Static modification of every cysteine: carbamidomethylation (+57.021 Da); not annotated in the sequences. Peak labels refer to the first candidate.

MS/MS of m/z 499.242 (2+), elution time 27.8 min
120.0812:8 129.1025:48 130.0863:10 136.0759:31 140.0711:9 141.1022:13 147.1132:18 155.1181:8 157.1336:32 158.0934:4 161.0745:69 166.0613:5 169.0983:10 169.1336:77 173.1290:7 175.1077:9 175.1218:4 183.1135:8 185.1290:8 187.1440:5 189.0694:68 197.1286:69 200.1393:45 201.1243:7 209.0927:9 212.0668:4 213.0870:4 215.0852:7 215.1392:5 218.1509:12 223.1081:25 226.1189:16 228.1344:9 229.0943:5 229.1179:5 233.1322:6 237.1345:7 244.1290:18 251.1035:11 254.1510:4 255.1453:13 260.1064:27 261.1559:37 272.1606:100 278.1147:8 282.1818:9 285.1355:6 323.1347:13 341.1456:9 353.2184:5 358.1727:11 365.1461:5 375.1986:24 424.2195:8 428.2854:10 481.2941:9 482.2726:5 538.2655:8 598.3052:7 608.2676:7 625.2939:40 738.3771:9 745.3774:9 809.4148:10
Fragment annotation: 147.11 y1; 261.16 y2; 375.20 y3; 538.27 y4; 625.29 y5; 738.38 y6; 809.41 y7; 189.07 b2; 260.11 b3; 129.10 y1-H2O; 130.09 y1-NH3; 244.13 y2-NH3; 358.17 y3-NH3; 608.27 y5-NH3; 161.07 a2; 254.15 int(AIS-H2O); 272.16 int(AIS); 365.15 int(SYN); 136.08 immonium Y
Sequences that fit:
  GMAISYNNK (confidence 0.99)
Modified residues: none
Calculated monoisotopic mass: 996.4699 Da
Share of listed intensity explained: 49%
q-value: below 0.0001
Protein: Elongation factor P-like protein (PMI0835, B4ETA2)
Protein positions: 10-18
Neutral mass: 996.469 Da

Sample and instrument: Organisms in this study: Candida albicans and Proteus mirabilis HI4320. Digest: trypsin. The instrument in this experiment was Q Exactive HF.